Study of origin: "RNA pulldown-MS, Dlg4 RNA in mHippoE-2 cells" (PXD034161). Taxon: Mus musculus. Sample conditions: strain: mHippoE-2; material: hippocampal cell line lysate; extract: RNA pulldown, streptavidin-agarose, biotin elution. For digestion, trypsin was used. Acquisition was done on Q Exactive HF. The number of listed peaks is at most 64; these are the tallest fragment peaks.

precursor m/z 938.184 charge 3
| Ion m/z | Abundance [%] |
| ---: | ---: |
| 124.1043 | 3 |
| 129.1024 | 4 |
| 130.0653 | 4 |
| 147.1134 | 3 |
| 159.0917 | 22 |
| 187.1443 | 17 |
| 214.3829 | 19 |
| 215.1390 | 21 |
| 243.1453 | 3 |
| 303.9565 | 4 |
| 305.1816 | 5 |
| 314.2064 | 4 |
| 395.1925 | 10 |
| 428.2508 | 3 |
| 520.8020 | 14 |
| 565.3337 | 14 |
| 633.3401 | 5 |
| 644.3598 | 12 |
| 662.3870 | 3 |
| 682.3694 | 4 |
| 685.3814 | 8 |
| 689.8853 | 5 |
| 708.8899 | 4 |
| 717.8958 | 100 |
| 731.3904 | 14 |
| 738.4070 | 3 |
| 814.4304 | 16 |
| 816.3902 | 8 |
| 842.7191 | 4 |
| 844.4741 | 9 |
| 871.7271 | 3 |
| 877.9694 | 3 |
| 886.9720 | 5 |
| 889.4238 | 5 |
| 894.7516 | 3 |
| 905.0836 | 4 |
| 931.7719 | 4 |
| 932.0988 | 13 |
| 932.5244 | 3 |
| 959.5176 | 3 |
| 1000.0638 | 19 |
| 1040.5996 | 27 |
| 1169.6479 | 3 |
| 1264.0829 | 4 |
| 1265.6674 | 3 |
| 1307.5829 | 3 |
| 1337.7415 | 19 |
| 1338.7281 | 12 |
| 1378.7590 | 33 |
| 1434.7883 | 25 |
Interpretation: TLVNKEEPPKELPPAEPVLSPLEGTK, probability 99%
Modified residues: none
Chemical formula: C127H210N30O41
Calculated mass: 2811.5270 Da
Explained intensity: 77%
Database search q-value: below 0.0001
Observed mass: 2811.530 Da
Order not fixed by the main ion series: T1-L2, K5-E6, P8-E11, P14-A15, P17-V18, P21-E23, G24-T25
Marked peaks: 129.1024: y1-H2O | 147.1134: y1 | 187.1443: a2 | 215.1390: b2 | 243.1453: internal NK | 305.1816: y3 | 314.2064: b3 | 395.1925: internal PPAE | 428.2508: b4 | 520.8020: y10^2+ | 565.3337: internal PPKEL | 633.3401: b11^2+ | 644.3598: y6 | 662.3870: internal PPKELP | 685.3814: b6 | 689.8853: b12^2+ | 708.8899: y14-H2O^2+ | 717.8958: y14^2+ | 731.3904: y7 | 738.4070: b13^2+ | 814.4304: b7 | 844.4741: y8 | 877.9694: b16-H2O^2+ | 886.9720: b16^2+ | 932.5244: p-NH3^3+ | 1000.0638: y19^2+ | 1040.5996: y10 | 1169.6479: y11 | 1265.6674: b11 | 1337.7415: y13 | 1378.7590: b12 | 1434.7883: y14